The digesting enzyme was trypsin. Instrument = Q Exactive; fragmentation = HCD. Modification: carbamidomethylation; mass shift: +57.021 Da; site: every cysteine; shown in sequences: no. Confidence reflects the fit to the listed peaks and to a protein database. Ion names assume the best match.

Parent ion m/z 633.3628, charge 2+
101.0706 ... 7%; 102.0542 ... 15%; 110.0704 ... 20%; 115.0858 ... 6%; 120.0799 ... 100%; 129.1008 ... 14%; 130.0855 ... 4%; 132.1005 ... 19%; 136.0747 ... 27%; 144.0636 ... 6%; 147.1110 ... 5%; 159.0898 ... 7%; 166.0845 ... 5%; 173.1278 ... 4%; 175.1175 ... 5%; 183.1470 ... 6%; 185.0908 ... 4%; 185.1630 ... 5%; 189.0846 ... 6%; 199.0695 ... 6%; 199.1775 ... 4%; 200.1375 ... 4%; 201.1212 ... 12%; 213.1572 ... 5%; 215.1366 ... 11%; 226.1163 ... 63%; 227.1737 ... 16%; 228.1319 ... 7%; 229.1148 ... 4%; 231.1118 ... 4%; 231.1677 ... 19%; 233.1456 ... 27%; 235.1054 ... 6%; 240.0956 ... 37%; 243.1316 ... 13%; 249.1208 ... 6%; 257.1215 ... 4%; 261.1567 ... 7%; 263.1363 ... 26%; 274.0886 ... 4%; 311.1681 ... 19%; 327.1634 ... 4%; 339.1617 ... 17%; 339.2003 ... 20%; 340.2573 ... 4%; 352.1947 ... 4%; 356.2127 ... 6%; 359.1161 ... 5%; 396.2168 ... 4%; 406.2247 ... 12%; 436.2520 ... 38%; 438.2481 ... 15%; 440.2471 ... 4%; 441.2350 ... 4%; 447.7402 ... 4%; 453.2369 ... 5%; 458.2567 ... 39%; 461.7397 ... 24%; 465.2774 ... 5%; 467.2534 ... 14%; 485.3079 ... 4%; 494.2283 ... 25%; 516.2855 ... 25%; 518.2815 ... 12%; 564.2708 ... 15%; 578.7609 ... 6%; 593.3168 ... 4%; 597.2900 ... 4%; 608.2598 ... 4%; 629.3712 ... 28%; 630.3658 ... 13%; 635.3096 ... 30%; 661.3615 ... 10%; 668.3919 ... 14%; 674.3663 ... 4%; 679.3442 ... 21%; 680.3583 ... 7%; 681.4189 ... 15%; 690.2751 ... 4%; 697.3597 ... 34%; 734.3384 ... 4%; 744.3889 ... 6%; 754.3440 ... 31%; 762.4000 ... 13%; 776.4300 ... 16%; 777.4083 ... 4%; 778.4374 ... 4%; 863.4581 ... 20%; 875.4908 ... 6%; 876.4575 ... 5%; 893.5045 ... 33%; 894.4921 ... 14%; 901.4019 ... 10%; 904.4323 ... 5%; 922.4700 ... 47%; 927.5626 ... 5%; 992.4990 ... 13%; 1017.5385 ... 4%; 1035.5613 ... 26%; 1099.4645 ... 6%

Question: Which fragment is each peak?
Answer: 101.0706: Q immonium, 110.0704: H immonium, 132.1005: y1, 213.1572: y2-H2O, 215.1366: b2, 231.1677: y2, 352.1947: b3, 461.7397: b8^2, 465.2774: b4, 518.2815: b9^2, 697.3597: b6, 922.4700: b8, 1017.5385: b9-H2O, 1035.5613: b9

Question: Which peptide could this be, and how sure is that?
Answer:
1. TIHLTMPQLVL | confident, 99%

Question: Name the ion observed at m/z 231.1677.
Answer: The ion observed at m/z 231.1677 is y2. It represents the last 2 residues (VL), charge 1+.

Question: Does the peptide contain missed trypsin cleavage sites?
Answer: None.

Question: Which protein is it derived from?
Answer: Angiotensinogen (AGT, P01019), residues 367 to 377.

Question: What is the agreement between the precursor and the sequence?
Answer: The error is -8.1 ppm relative to the theoretical m/z of 633.3679.